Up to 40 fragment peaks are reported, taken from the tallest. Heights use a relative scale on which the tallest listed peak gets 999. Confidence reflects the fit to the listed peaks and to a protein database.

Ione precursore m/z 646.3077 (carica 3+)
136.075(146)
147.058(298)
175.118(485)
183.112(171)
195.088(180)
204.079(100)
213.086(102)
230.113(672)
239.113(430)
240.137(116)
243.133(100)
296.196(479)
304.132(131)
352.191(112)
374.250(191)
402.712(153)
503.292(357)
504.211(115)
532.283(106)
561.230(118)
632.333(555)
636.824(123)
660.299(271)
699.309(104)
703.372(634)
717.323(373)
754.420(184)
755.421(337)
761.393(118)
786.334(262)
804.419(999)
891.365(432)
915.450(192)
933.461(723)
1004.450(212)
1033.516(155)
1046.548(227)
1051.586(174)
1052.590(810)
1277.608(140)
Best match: KMEDGVGC[Propionamide]LETAEEAKR (90%)
Modified residues: propionamide on C8; Elemental formula: C78H133N23O30S2; Monoisotopic mass: 1935.9030 Da; Bonds covered: 12 of 16; Source protein: Myosin-9 (Myh9, Q8VDD5); Residues: 1372-1388; Organism: Mus musculus; Measured neutral mass: 1935.901 Da; Order taken from the database: K1-D4, A15-K16
Assigned peaks: y1 (175.118), internal LE (243.133), y6(2+) (352.191), y3 (374.250), y7(2+) (402.712), y4 (503.292), b4 (504.211), b5 (561.230), y5 (632.333), b6 (660.299), b7-H2O (699.309), y6 (703.372), b7 (717.323), y7 (804.419), b8 (891.365), y8-H2O (915.450), y8 (933.461), b9 (1004.450), y9 (1046.548), y11 (1277.608)

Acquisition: Source organism: Mus musculus. The sample: strain: Pkd1 flox/flox; Pax8rtTA; TetOCre; material: primary kidney cell culture; extract: anti-Anks3 immunoprecipitate, 75 kDa gel band. Digested with trypsin. Spectra were acquired on Q Exactive Plus.